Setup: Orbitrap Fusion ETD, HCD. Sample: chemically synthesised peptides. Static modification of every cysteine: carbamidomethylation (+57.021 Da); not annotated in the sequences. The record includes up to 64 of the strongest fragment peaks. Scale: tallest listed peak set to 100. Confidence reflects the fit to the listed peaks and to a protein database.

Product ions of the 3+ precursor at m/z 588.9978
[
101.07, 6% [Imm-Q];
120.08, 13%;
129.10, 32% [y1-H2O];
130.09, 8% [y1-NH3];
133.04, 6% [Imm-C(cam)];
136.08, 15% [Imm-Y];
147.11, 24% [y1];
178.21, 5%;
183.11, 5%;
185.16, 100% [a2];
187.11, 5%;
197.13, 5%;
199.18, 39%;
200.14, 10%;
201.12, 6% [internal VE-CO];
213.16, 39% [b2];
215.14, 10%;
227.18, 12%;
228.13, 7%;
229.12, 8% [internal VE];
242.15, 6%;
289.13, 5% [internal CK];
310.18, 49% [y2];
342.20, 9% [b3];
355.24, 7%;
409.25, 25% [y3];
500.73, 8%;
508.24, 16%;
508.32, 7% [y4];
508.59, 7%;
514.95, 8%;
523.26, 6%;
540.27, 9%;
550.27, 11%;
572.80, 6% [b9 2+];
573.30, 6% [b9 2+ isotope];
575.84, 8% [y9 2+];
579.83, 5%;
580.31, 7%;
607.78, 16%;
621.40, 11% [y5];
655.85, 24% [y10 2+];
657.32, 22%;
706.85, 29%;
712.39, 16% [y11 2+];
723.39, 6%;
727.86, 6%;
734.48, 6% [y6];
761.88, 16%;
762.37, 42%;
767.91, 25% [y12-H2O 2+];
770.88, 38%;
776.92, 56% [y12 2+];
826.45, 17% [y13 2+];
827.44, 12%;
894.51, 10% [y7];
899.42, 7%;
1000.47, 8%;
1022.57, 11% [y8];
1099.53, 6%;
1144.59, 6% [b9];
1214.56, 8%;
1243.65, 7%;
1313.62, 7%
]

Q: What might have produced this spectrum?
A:
* LVELCKQCLLVVYK (almost certain, 99%)
Looks chimeric with: LIQVVDVTWRYSCK (3+), giving b2 227.18, b3 355.24, y6 899.42, y7 1000.47, y8 1099.53, y9 1214.56, y10 1313.62